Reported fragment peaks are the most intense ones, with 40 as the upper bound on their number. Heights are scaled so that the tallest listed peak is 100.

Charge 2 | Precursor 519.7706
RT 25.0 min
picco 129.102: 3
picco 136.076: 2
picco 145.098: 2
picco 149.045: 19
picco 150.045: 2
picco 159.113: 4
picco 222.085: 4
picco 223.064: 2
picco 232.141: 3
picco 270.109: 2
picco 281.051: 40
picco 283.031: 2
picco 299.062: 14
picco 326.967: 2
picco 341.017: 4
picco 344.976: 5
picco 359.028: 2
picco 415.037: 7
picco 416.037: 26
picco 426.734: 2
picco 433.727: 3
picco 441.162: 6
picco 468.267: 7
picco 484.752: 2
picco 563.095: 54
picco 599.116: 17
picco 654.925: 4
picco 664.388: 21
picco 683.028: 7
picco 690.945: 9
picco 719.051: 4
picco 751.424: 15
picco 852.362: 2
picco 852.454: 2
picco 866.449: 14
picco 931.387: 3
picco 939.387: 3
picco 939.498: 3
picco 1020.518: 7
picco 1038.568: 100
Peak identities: 145.098 is a2, 232.141 is y2, 270.109 is b3-H2O, 433.727 is y8^2, 468.267 is y4, 664.388 is y6, 751.424 is y7, 866.449 is y8
First choice: ATDSPVHVGR (confident)
Mods: none
Elemental formula: C43H71N15O15
Calculated monoisotopic mass: 1037.5254 Da
Precursor error: +1.2 ppm
Matched intensity: 15%
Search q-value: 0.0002
Protein's organism: Homo sapiens
Order not fixed by the main ion series: A1-T2, P5-V6, H7-V8, G9-R10

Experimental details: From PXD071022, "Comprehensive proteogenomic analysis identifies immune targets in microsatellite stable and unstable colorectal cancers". Organism of origin: Homo sapiens. Conditions of this sample: material: primary tumor tissue (colon); clinical group: gastrointestinal stromal tumor; extract: HLA class I peptides (W6/32 immunoprecipitation). No protease step here; the peptides were measured undigested. For these measurements the instrument was Orbitrap Ascend.